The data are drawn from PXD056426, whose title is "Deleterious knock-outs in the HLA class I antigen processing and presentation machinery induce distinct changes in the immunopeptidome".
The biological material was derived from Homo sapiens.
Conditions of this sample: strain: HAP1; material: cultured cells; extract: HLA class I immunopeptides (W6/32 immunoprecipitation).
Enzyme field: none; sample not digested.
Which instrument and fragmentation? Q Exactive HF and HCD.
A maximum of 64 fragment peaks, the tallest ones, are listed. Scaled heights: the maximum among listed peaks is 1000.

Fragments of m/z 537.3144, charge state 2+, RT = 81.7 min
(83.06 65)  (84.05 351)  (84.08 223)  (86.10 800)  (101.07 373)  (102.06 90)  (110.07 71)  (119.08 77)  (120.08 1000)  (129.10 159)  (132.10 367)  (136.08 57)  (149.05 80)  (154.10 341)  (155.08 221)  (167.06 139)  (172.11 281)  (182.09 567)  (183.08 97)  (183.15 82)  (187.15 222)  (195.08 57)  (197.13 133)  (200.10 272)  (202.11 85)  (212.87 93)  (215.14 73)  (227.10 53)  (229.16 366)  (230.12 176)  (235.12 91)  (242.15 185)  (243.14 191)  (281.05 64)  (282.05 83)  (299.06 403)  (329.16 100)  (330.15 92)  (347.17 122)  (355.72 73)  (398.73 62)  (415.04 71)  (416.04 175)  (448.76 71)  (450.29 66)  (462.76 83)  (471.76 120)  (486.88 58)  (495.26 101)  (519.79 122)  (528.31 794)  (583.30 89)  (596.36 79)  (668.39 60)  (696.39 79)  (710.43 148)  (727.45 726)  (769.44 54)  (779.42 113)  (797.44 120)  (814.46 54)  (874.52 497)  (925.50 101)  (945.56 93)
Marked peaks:
| m/z | ion |
|---|---|
| 132.10 | y1 +L |
| 727.45 | y6 |
| 874.52 | y7 +F |
| 945.56 | y8 +A |
| 200.10 | b2 +QA |
| 347.17 | b3 +F |
| 814.46 | b7 |
| 471.76 | b8²⁺ +Q |
| 242.15 | y2-H2O |
| 243.14 | y2-NH3 |
| 710.43 | y6-NH3 |
| 355.72 | y6-NH3²⁺ |
| 182.09 | b2-H2O |
| 183.08 | b2-NH3 |
| 329.16 | b3-H2O |
| 330.15 | b3-NH3 |
| 583.30 | b5-NH3 |
| 696.39 | b6-NH3 |
| 797.44 | b7-NH3 |
| 398.73 | b7-H2O²⁺ |
| 925.50 | b8-NH3 |
| 462.76 | b8-H2O²⁺ |
| 101.07 | a1 |
| 172.11 | a2 |
| 528.31 | parent-H2O²⁺ |
| 187.15 | IT-CO internal |
| 197.13 | IT-H2O internal |
| 215.14 | IT internal |
| 230.12 | TQ internal |
| 596.36 | PRITQ internal |
| 84.05 | imm Q-NH3 |
| 86.10 | imm L/I |
| 120.08 | imm F |
Proposed peptides:
#1 QAFPRITQL | 99%
Monoisotopic mass: 1072.6029 Da | Share of listed intensity explained: 69% | Bond coverage: 5 of 8 | Protein: Tubulin-specific chaperone D (TBCD, Q9BTW9) | Taxon: Homo sapiens | Residues whose order the peaks leave open: P4-T7